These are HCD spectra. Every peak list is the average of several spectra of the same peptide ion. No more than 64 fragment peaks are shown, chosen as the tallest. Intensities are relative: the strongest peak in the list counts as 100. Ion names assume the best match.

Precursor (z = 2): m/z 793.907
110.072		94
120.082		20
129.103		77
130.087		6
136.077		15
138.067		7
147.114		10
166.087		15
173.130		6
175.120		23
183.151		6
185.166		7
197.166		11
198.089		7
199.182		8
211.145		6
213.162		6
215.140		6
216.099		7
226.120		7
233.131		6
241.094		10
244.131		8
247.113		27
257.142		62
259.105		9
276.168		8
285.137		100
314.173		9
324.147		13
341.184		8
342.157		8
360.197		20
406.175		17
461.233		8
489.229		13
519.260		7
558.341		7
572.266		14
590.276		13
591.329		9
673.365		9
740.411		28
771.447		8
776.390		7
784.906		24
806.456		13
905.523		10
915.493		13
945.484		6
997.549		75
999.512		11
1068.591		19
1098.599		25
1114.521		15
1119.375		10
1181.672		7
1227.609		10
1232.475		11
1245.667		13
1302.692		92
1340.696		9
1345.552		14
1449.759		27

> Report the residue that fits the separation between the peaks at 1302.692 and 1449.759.
Measured gap 147.067 versus residue mass 147.068: a match to phenylalanine (F).

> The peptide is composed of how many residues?
A total of 14 residues.

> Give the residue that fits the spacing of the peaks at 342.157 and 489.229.
The match is phenylalanine (F): gap 147.072, residue mass 147.068.

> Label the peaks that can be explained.
175.120 → y1 +R
558.341 → y5
771.447 → y7 +NV
997.549 → y9 +PE
1098.599 → y10 +T
1245.667 → y11 +F
1302.692 → y12 +G
1449.759 → y13 +F
285.137 → b2 +HF
342.157 → b3 +G
489.229 → b4 +F
590.276 → b5 +T
324.147 → b3-H2O
572.266 → b5-H2O
257.142 → a2
461.233 → a4
784.906 → prec-H2O++
185.166 → VL-CO internal
213.162 → VL internal
110.072 → Imm-H
120.082 → Imm-F

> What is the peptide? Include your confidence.
HFGFTPENVLAQAR
Est. probability: 99%

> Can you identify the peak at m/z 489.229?
The peak at m/z 489.229 is the ion b4, which here means the first 4 residues (HFGF), charge 1+.

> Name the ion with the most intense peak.
The ion b2 gives the peak at m/z 285.137; it corresponds to the first 2 residues (HF), charge 1+.

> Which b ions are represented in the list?
b2, b3, b4 and b5.